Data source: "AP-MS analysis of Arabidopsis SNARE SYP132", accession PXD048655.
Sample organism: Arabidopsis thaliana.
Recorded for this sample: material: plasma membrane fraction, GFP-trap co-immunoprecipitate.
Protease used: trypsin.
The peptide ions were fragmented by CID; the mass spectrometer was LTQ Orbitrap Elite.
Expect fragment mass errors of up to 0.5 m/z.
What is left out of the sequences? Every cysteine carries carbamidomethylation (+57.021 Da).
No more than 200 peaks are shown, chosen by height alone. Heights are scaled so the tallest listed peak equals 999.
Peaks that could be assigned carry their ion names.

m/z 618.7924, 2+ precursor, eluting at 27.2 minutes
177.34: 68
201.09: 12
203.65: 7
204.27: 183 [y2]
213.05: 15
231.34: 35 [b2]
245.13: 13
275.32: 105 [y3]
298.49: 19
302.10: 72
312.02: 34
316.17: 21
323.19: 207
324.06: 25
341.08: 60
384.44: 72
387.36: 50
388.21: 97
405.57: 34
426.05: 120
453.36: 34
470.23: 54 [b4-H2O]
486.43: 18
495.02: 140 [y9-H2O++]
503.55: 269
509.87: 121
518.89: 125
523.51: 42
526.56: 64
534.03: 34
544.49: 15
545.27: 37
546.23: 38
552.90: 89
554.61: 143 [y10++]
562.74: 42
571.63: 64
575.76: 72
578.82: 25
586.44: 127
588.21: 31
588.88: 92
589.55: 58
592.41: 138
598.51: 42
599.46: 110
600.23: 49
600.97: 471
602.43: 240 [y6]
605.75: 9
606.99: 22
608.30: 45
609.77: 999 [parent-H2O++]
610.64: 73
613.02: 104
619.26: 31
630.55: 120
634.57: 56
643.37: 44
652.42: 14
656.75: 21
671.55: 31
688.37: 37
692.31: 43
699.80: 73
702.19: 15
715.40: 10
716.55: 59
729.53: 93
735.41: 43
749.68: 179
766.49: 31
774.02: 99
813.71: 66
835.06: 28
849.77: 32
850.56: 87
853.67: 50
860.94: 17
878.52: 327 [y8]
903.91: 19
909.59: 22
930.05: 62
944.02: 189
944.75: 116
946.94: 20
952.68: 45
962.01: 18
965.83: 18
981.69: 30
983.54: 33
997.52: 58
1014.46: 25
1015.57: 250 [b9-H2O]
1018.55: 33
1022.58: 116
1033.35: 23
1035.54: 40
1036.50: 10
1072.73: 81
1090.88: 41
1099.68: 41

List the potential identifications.
ETQEM(ox)VDLAGK - near certain, 99%

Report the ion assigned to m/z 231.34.
The peak at m/z 231.34 is assigned to b2, which represents the first 2 residues (ET), charge 1+.

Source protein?
Cinnamyl alcohol dehydrogenase 7 (CAD7, Q02971), residues 304 to 314; the same sequence is also encoded elsewhere (other genes: 1).